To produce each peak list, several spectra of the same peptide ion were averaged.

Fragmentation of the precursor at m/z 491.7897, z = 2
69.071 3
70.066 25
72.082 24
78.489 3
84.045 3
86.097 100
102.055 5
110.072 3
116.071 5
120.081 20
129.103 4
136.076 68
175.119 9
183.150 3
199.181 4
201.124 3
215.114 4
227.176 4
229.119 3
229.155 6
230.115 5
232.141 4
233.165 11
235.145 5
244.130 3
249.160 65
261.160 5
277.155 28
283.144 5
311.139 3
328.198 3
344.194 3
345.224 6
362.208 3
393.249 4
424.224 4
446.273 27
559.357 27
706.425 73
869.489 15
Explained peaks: 175.12 [y1] | 232.14 [y2] | 345.22 [y3] | 446.27 [y4] | 559.36 [y5] | 706.43 [y6] | 869.49 [y7] | 277.16 [b2] | 424.22 [b3] | 215.11 [y2-NH3] | 328.20 [y3-NH3] | 249.16 [a2] | 233.17 [int(FI-CO)] | 261.16 [int(FI)] | 283.14 [int(YF-CO)] | 311.14 [int(YF)] | 344.19 [int(FIT-H2O)] | 362.21 [int(FIT)] | 86.10 [immonium L/I] | 120.08 [immonium F] | 136.08 [immonium Y]
Peptide: IYFITLGR
Match confidence: 0.99
Other contenders: nothing close
Chemical formula: C48H75N11O11; Theoretical neutral mass: 981.5648 Da; Matched intensity: 81%; Bonds covered: 7 of 7

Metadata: The sample analysed here came from Escherichia coli. The experiment used HCD for fragmentation.